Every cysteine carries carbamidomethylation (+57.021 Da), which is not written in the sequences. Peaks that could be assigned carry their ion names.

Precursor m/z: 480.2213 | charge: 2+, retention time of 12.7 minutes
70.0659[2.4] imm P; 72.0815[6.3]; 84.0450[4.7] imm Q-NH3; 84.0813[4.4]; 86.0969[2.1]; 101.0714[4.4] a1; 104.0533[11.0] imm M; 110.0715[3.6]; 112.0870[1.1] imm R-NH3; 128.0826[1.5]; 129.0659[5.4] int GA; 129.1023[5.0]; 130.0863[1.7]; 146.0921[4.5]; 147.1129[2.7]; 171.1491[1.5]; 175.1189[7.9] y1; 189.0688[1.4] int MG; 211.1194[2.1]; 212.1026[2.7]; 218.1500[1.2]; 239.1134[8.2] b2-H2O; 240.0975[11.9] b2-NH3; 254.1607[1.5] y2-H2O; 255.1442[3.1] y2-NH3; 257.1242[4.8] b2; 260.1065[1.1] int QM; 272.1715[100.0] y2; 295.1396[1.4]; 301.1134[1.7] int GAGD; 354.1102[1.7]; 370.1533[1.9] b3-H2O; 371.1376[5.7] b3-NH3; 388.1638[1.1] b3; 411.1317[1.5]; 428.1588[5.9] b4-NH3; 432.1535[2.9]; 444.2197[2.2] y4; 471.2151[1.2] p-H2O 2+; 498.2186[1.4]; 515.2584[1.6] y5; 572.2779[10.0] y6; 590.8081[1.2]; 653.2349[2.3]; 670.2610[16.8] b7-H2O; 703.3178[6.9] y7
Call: QQMGAGDPR
Assignment confidence: secure, 99%
PTMs: none | Share of listed intensity explained: 81% | From protein: Cell division protein FtsZ (ftsZ, A0ABX6EKB3) | Protein positions: 442-450 | Stretches of unproven order: G6-D7

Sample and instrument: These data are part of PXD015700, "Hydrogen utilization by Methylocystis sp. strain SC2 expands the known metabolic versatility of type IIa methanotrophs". Taxon: Methylocystis hydrogenophila. The study tests whether the type IIa methanotroph Methylocystis sp. strain SC2 can use hydrogen together with methane to raise biomass and protein yield. Cultures were grown at different CH4/O2 ratios with or without added H2, and their proteomes were compared by label-free proteomics. The sample: strain: SC2; material: cells. Protease used: trypsin. The measurements were made on Q Exactive.